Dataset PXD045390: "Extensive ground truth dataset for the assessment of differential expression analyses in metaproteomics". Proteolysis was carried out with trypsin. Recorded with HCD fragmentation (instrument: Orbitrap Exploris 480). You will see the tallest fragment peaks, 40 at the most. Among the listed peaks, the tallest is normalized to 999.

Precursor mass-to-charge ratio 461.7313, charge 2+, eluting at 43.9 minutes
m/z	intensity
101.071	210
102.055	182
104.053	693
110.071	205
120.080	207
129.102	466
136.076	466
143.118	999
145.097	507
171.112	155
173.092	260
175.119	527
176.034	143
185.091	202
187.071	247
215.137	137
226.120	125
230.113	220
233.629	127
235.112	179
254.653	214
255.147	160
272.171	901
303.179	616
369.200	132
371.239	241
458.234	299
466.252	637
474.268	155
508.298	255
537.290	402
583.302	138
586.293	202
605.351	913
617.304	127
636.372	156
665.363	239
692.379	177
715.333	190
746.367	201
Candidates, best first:
* ADMPHVPR (99%)
Modified residues: none; Molecular formula: C39H63N13O11S; Theoretical neutral mass: 921.4491 Da; Error: -1.1 ppm; Matched intensity: 39%; Bonds covered: 6 of 7; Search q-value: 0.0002; Precursor neutral mass: 921.448 Da
Peak identities: Imm-M 104.053, Imm-H 110.071, y1 175.119, b2 187.071, y4(2+) 254.653, y2-NH3 255.147, y2 272.171, y5(2+) 303.179, y3 371.239, y4 508.298, y5 605.351